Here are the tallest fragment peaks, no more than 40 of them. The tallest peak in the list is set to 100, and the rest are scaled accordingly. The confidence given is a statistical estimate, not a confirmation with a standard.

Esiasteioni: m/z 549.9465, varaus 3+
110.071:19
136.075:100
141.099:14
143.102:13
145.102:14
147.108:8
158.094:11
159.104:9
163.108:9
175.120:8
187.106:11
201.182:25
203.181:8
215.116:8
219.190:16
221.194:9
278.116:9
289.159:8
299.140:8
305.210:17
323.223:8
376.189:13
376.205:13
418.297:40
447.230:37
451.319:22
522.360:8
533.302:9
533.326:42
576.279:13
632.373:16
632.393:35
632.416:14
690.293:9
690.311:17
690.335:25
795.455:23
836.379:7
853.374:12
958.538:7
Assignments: 136.075 [Imm-Y], 158.094 [y1-NH3], 175.120 [y1], 215.116 [y2-NH3], 278.116 [internal YN], 289.159 [y3], 376.189 [y4], 418.297 [b1], 447.230 [y5], 533.326 [b2], 576.279 [y6], 632.393 [b3], 690.311 [y7], 795.455 [b4], 853.374 [y8]
First choice: (+304.21)-IN(+0.98)VYYNEASGGR (very high, 99%)
Modifications: an iTRAQ 8-plex tag on the N-terminus and deamidation on N2; Molecular formula: C65[13C]7H110N19[15N]O24; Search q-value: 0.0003; Measured neutral mass: 1646.818 Da; Residues whose order the peaks leave open: none

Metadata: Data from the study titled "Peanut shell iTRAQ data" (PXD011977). Species sampled: Arachis hypogaea. Recorded for this sample: run type: fraction series; material: shell; extract: high-pH reversed-phase peptide fraction; itraq channels: mixed treatment conditions. The peptides result from digestion with trypsin. Which instrument? TripleTOF 5600.